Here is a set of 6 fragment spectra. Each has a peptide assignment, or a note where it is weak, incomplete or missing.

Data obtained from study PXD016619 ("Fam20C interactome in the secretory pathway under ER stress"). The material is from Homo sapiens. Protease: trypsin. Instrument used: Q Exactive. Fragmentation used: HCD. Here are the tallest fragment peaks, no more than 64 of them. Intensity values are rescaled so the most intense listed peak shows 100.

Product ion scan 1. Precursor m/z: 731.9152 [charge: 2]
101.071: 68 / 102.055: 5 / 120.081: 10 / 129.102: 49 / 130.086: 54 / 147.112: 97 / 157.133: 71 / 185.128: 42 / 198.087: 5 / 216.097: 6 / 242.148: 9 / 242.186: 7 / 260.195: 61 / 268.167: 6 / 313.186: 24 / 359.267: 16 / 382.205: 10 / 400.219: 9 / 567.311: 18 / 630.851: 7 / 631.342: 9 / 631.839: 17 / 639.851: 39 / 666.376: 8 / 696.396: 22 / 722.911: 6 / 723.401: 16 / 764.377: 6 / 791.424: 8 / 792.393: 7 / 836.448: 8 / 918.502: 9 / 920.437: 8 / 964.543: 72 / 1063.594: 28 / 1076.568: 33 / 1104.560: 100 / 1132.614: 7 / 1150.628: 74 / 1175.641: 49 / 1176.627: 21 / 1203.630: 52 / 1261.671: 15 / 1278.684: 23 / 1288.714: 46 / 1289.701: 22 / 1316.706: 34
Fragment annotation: 147.112 (y1), 260.195 (y2), 359.267 (y3), 567.311 (y5), 666.376 (y6), 964.543 (y9), 1063.594 (y10), 1150.628 (y11), 1278.684 (y12), 639.851 (y12(2+)), 696.396 (y13(2+)), 185.128 (b2), 313.186 (b3), 400.219 (b4), 1104.560 (b11), 1203.630 (b12), 1316.706 (b13), 129.102 (y1-18), 130.086 (y1-17), 242.186 (y2-18), 1132.614 (y11-18), 1261.671 (y12-17), 630.851 (y12-18(2+)), 631.342 (y12-17(2+)), 382.205 (b4-18), 157.133 (a2), 1076.568 (a11), 1175.641 (a12), 1288.714 (a13), 722.911 (p-18(2+)), 723.401 (p-17(2+)), 198.087 (int QS-18), 216.097 (int QS), 242.148 (int LQ), 101.071 (immonium Q)
Peptide call: ALQSVGQIVGEVLK, carrying a sodium ion in place of a proton (+21.982 Da) at an undetermined site
Certainty: highly likely, 90%
Source protein: 26S proteasome regulatory subunit 10B (PSMC6, P62333); Taxon: Homo sapiens

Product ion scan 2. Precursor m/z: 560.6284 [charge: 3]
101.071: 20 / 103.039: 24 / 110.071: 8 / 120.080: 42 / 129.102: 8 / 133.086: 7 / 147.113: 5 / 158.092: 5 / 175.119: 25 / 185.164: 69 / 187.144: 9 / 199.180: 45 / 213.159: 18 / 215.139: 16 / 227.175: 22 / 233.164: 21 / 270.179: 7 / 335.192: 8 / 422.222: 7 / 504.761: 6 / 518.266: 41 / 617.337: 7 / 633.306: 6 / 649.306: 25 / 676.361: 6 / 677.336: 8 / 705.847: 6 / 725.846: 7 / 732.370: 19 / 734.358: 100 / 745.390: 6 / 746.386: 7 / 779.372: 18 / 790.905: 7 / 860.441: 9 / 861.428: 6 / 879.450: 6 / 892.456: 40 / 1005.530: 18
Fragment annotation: 175.119 (y1), 518.266 (y6), 617.337 (y7), 745.390 (y8), 649.306 (y13(2+)), 705.847 (y14(2+)), 734.358 (y15(2+)), 790.905 (y16(2+)), 213.159 (b2), 270.179 (b3), 158.092 (y1-17), 725.846 (y15-17(2+)), 185.164 (a2), 101.071 (immonium Q)
Peptide call: VIGLSSDLQQVGGASAR, carrying a sodium ion in place of a proton (+21.982 Da) at an undetermined site
Certainty: highly likely, 90%
Source protein: Eukaryotic translation initiation factor 3 subunit F (EIF3F, O00303); Taxon: Homo sapiens

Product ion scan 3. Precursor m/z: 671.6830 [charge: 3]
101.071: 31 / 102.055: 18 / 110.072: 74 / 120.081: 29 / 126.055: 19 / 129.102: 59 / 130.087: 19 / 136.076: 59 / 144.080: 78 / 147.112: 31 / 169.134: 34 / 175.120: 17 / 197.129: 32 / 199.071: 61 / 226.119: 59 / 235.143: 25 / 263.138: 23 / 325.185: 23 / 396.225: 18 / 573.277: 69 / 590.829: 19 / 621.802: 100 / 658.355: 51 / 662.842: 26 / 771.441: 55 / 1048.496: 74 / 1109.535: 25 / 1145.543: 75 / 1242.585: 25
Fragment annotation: 147.112 (y1), 1048.496 (y8), 1145.543 (y9), 573.277 (y9(2+)), 1242.585 (y10), 621.802 (y10(2+)), 396.225 (b4), 658.355 (b6), 771.441 (b7), 129.102 (y1-18), 130.087 (y1-17), 226.119 (int PQ), 235.143 (int VY-28), 263.138 (int VY), 325.185 (int PQV), 101.071 (immonium Q), 102.055 (immonium E), 136.076 (immonium Y)
Peptide call: APQVYVLPPPEEEM(+57.02)TKK
Certainty: less likely, 10%
Other possibilities: APQVYVLPPPEEE(+57.02)MTKK - less likely, 5%; APQVYVLPPPEE(+57.02)EMTKK - less likely, 5%; APQVYVLPPPE(+57.02)EEMTKK - less likely, 5%; anything else - more likely than not, 75%
Positional isomers that this scan does not fully resolve.

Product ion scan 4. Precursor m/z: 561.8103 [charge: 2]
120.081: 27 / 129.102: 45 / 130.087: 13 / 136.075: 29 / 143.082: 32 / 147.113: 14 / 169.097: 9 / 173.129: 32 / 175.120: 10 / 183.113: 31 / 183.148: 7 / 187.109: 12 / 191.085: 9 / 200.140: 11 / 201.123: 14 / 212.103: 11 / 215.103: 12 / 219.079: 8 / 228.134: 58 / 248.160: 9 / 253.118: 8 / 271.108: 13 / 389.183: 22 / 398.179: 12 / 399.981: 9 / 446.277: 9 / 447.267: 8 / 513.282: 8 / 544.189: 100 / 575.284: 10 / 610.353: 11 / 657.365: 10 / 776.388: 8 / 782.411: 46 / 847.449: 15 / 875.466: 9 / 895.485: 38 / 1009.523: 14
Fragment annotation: 147.113 (y1), 248.160 (y2), 782.411 (y7), 895.485 (y8), 1009.523 (y9), 228.134 (b2), 776.388 (b7), 875.466 (b8), 129.102 (y1-18), 130.087 (y1-17), 200.140 (a2)
Peptide call: LNIGDLQVTK and a sodium ion in place of a proton (+21.982 Da), position not fixed by the fragments
Certainty: highly likely, 90%
Source protein: 26S proteasome non-ATPase regulatory subunit 13 (PSMD13, Q9UNM6); Taxon: Homo sapiens

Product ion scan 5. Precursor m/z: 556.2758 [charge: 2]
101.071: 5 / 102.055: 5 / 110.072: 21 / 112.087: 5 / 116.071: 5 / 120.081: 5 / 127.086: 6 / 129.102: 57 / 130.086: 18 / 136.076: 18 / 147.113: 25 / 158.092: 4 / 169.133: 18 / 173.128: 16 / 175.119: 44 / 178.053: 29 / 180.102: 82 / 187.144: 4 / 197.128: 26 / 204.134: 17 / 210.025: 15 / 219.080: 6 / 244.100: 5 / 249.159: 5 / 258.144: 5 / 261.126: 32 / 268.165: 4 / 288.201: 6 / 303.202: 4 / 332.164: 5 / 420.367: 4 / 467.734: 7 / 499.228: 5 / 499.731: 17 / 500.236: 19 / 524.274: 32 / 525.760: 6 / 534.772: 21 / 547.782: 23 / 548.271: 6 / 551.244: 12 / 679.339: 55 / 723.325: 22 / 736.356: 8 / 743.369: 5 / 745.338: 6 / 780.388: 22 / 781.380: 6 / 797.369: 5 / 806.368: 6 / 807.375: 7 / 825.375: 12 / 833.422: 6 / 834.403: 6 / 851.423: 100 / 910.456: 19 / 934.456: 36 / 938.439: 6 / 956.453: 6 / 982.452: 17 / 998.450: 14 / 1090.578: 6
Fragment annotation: 147.113 (y1), 204.134 (y2), 303.202 (y3), 679.339 (y6), 780.388 (y7), 851.423 (y8), 998.450 (y9), 499.731 (y9(2+)), 261.126 (b2), 332.164 (b3), 129.102 (y1-18), 130.086 (y1-17), 833.422 (y8-18), 834.403 (y8-17), 934.456 (y9-64), 467.734 (y9-64(2+)), 197.128 (b2-64), 268.165 (b3-64), 524.274 (p-64(2+)), 101.071 (immonium Q), 500.236 (y9(2+) isotope)
Peptide call: IM(+15.99)ATPEQVGK plus a sodium ion in place of a proton (+21.982 Da), site not determined
Certainty: highly likely, 90%
Source protein: X-ray repair cross-complementing protein 6 (XRCC6, P12956); Taxon: Homo sapiens

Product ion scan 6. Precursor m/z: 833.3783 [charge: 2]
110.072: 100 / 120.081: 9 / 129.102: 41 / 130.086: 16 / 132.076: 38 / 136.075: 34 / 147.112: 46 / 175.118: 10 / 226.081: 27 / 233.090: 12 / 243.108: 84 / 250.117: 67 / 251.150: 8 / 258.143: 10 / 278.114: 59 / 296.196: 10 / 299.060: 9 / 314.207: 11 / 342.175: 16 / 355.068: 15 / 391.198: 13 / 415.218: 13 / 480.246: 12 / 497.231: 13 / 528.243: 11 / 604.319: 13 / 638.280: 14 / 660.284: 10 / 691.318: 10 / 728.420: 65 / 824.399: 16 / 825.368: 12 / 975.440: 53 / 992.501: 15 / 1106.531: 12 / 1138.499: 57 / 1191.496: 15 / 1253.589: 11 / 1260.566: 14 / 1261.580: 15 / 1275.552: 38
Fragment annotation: 147.112 (y1), 497.231 (y4), 975.440 (y8), 1138.499 (y9), 1275.552 (y10), 638.280 (y10(2+)), 278.114 (b2), 391.198 (b3), 691.318 (b5), 129.102 (y1-18), 130.086 (y1-17), 250.117 (a2), 251.150 (int LH), 110.072 (immonium H), 136.075 (immonium Y)
Peptide call: NYLHYSLYDQAEK plus a sodium ion in place of a proton (+21.982 Da), site not determined
Certainty: highly likely, 90%
Source protein: 26S proteasome non-ATPase regulatory subunit 3 (PSMD3, O43242); Taxon: Homo sapiens